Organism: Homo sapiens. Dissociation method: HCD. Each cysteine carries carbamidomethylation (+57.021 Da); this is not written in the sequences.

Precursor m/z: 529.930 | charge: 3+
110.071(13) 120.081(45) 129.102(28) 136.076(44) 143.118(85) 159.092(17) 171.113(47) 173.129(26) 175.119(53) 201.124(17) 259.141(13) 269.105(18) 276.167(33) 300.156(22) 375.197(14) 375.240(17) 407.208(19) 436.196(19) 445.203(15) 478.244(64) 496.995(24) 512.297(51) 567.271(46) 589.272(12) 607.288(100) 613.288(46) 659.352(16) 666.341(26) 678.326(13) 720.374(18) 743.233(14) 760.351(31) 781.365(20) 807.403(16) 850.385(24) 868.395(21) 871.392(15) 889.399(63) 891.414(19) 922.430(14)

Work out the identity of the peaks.
607.288: y5
478.244: y4
175.119: y1
567.271: b6
276.167: y2
173.129: SL-CO internal
666.341: b7
850.385: b9-H2O
868.395: b9
781.365: b8
407.208: y3
720.374: y6
269.105: b2
201.124: SL internal
807.403: y7
922.430: y8
110.071: imm H
259.141: y2-NH3
589.272: y5-H2O

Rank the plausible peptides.
HMLAGGVDSLEAMTR
Estimated probability: 90%
Lower-ranked matches: nothing close

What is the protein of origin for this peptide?
Vacuolar protein sorting-associated protein 53 homolog (VPS53, Q5VIR6), residues 153 to 167.